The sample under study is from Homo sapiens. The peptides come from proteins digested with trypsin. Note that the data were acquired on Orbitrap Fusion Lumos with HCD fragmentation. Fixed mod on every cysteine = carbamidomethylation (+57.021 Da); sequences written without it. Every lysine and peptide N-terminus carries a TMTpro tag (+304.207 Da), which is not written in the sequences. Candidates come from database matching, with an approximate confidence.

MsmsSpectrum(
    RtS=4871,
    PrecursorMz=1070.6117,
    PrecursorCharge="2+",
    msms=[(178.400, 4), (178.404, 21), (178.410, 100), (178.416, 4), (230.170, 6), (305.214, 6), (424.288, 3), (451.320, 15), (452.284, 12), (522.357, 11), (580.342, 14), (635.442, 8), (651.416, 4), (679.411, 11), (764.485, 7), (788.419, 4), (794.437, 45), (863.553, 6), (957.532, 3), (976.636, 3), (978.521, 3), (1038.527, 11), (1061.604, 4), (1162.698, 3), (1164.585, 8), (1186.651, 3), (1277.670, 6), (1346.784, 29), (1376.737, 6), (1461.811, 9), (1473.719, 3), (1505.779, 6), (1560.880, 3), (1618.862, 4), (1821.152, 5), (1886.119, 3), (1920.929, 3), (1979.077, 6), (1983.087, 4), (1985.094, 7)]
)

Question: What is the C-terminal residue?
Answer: Lysine (K)

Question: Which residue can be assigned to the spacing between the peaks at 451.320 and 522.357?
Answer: With a residue mass of 71.037, alanine (A) matches the gap of 71.037.

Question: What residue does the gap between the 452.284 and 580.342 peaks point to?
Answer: Gap 128.058: glutamine (Q), residue mass 128.059.

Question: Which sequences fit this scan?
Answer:
#1 FQVDPSGEIVELAK | firm, 99%

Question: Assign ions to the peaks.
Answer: intact tag (305.21), a1 (424.29), y1 (451.32), b1 (452.28), y2 (522.36), b2 (580.34), y3 (635.44), a3 (651.42), b3 (679.41), y4 (764.49), b4 (794.44), y5 (863.55), y6 (976.64), b6 (978.52), prec-H2O(2+) (1061.60), y8 (1162.70), b8 (1164.59), b9 (1277.67), y10 (1346.78), b10 (1376.74), y11 (1461.81), b11 (1505.78), y12 (1560.88), b12 (1618.86)